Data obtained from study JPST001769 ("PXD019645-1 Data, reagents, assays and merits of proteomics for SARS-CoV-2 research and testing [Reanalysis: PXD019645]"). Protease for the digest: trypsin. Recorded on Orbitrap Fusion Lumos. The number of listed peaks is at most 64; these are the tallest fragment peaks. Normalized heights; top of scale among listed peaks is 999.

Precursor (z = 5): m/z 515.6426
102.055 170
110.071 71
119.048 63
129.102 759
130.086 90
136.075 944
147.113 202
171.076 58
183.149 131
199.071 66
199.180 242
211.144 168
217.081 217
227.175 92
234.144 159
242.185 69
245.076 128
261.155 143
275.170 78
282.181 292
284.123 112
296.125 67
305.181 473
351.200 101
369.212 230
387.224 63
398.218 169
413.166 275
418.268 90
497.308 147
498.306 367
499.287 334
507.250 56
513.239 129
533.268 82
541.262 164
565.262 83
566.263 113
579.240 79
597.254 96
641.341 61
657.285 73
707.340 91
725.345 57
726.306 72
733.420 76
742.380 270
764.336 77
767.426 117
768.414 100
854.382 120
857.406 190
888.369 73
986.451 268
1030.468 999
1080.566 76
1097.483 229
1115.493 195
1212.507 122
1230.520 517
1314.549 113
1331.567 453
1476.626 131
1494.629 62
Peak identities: y1 (147.113), y2 (261.155), y3 (398.218), y4 (513.239), y5 (641.341), y6 (742.380), y7 (857.406), y8 (986.451), y9 (1115.493), y10 (1230.520), y11 (1331.567), y12 (1494.629), b2 (227.175), b7 (767.426), b10 (1080.566), y1-H2O (129.102), y1-NH3 (130.086), y9-H2O (1097.483), y10-H2O (1212.507), y11-NH3 (1314.549), y11-H2O++ (657.285), y12-H2O (1476.626), a2 (199.180), int. SE-H2O (199.071), int. SE (217.081), int. LK (242.185), int. DE (245.076), int. PGE (284.123), int. PGEE (413.166), int. PGEEPS (597.254), immonium E (102.055), immonium H (110.071), immonium Y (136.075)
Top candidate: LLKPGEEPSEYTDEEDTKDHNK, 99%
PTMs: none | Formula: C109H168N28O44 | Monoisotopic mass: 2573.1769 Da | Explained intensity: 57% | Bond coverage: 14 of 21 | Precursor neutral mass: 2573.177 Da | Residues whose order the peaks leave open: K3-E7, P8-E10